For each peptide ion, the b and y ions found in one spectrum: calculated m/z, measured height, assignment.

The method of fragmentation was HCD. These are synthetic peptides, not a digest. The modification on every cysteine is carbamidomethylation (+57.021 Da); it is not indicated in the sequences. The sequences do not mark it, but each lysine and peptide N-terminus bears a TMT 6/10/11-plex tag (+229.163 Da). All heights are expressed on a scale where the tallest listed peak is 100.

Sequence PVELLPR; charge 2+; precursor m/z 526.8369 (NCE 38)
175.119=48 y1; 272.172=45 y2; 327.223=2 b1; 385.256=10 y3; 426.291=19 b2;
498.340=56 y4; 555.334=100 b3; 627.382=16 y5; 668.418=96 b4; 726.451=12 y6;
781.502=55 b5

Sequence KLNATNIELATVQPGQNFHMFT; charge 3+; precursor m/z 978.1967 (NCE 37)
294.218=2 b1++; 350.760=1 b2++; 398.174=3 y3; 407.781=6 b3++; 443.300=7 b4++;
493.824=15 b5++; 535.233=8 y4; 550.845=68 b6++; 587.428=6 b1; 607.387=37 b7++;
653.306=6 y11++; 671.908=100 b8++; 682.302=6 y5; 700.512=3 b2; 728.450=38 b9++;
763.969=24 b10++; 796.345=2 y6; 814.493=9 b11++; 885.592=3 b4; 928.056=2 b13++;
986.640=3 b5; 1078.477=11 y9; 1100.683=8 b6; 1213.767=4 b7; 1342.809=5 b8;
1455.894=2 b9; 1526.931=1 b10

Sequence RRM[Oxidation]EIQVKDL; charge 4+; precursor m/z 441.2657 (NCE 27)
132.102=21 y1; 247.129=30 y2; 273.488=12 b4+++; 353.869=42 b6+++; 386.892=22 b7+++;
409.729=4 b4++; 505.978=100 b8+++; 530.300=26 b6++; 537.324=11 y7++; 544.320=69 b9+++;
604.387=34 y3; 703.455=6 y4

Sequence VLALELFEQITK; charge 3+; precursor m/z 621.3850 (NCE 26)
239.165=3 y2++; 359.737=6 y4++; 376.276=30 y1; 477.323=100 y2; 513.360=4 b3;
590.407=25 y3; 626.444=8 b4; 718.466=18 y4; 755.486=38 b5; 847.509=7 y5;
868.570=59 b6; 1015.639=21 b7; 1144.682=11 b8; 1272.740=6 b9